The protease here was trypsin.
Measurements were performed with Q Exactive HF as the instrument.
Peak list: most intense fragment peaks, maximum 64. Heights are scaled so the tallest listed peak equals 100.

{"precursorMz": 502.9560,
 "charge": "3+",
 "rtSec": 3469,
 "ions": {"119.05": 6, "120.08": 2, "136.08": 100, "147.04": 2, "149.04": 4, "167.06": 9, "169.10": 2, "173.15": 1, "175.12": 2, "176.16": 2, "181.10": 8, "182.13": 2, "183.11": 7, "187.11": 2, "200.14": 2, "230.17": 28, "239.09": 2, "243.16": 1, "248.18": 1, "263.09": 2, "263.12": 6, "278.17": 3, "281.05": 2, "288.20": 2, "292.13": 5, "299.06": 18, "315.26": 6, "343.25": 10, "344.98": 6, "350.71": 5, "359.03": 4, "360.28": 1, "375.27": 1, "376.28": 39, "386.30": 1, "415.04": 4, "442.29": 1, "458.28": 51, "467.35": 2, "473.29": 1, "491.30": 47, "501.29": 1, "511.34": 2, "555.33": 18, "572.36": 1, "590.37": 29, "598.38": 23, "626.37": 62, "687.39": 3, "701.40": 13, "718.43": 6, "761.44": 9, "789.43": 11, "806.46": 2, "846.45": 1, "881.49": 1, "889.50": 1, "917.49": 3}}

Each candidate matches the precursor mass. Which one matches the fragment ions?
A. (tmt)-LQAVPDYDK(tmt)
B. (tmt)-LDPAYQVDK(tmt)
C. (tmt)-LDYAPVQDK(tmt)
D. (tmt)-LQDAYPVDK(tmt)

B ((tmt)-LDPAYQVDK(tmt)). b and y ions that find a matching peak: 3 for A, 11 for B, 6 for C and 5 for D.

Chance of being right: 99%
Ions assigned:
136.08: imm Y
169.10: int. PA
230.17: tag ion
292.13: int. YQ
315.26: a1
343.25: b1
350.71: y4-H2O^2
376.28: y1
458.28: b2
473.29: y2-H2O
491.30: y2
555.33: b3
572.36: y3-H2O
590.37: y3
598.38: a4
626.37: b4
701.40: y4-NH3
718.43: y4
761.44: a5
789.43: b5
881.49: y5
889.50: a6
917.49: b6